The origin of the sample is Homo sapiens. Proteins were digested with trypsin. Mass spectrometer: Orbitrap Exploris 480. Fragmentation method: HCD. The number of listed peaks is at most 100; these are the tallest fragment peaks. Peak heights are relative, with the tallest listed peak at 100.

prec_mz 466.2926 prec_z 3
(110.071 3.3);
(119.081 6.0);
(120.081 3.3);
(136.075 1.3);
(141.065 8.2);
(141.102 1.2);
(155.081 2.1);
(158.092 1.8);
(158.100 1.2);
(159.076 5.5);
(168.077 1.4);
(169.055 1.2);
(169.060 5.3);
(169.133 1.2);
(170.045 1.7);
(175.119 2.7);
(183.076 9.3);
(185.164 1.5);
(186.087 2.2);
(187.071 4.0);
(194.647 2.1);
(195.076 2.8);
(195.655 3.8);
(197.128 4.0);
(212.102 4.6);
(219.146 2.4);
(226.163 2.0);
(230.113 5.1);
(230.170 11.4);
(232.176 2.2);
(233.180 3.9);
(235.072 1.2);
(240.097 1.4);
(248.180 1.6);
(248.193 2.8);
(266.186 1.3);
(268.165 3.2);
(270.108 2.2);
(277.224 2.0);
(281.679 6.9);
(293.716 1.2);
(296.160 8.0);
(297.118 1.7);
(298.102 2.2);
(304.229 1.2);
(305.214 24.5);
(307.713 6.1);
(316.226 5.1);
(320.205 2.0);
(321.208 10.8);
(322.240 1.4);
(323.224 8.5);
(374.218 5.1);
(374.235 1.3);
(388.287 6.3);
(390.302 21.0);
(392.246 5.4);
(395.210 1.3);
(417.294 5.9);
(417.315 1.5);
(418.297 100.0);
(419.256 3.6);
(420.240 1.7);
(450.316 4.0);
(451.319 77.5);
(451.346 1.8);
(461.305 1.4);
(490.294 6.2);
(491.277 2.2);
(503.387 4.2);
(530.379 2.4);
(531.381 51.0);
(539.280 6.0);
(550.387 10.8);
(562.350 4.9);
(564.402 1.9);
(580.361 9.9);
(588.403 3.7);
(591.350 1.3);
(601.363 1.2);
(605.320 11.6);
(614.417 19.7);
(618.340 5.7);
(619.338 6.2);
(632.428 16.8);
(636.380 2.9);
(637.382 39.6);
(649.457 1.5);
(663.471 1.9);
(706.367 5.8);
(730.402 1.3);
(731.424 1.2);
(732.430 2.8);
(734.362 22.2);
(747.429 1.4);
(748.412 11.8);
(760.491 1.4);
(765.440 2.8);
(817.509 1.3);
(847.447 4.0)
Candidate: [TMTpro]-IITQGEK[TMTpro]
Reliability: fairly high, 95%
Other candidates: none close
Elemental formula: C50[13C]14H111N11[15N]4O18
Calculated mass: 1395.8583 Da
Precursor error: -1.6 ppm
Bond coverage: 6 of 6
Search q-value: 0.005
Source protein: cAMP-dependent protein kinase type II-alpha regulatory subunit (PRKAR2A, P13861)
Residues: 288-294
Protein's organism: Homo sapiens
Order not shown by the fragments: none
Peak assignments:
158.092 int QG-CO
159.076 int GE-CO
169.060 int GE-H2O
186.087 int QG
187.071 int GE
212.102 int TQ-H2O
226.163 y1^2+
230.113 int TQ
281.679 y2-H2O^2+
305.214 intact tag
374.218 y4-H2O^2+
390.302 a1
418.297 b1
451.319 y1
490.294 y6^2+
503.387 a2
531.381 b2
562.350 y2-H2O
580.361 y2
614.417 b3-H2O
632.428 b3
637.382 y3
747.429 y4-H2O
748.412 y4-NH3
760.491 b4
765.440 y4
817.509 b5